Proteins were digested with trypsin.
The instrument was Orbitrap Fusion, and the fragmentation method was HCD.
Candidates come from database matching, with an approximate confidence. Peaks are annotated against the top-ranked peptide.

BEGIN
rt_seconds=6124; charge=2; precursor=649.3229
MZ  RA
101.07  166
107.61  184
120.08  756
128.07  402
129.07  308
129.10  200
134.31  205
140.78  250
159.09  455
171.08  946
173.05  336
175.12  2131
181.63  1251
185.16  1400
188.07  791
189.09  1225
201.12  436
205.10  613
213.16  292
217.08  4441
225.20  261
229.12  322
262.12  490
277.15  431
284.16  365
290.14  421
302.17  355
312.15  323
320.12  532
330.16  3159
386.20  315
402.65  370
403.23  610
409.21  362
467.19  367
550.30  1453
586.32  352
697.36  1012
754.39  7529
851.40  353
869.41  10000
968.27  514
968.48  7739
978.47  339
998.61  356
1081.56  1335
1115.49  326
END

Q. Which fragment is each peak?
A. 175.12 y1, 290.14 y2, 403.23 y3, 550.30 y4, 697.36 y5, 754.39 y6, 869.41 y7, 968.48 y8, 1081.56 y9, 217.08 b2, 330.16 b3, 386.20 y3-NH3, 851.40 y7-H2O, 312.15 b3-H2O, 189.09 a2, 302.17 a3, 173.05 internal DG, 185.16 internal IV-CO, 201.12 internal DI-CO, 205.10 internal GF, 213.16 internal IV, 229.12 internal DI, 320.12 internal DGF, 467.19 internal DGFF, 120.08 F immonium

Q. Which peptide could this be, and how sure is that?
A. TDIVDGFFLDR (99%)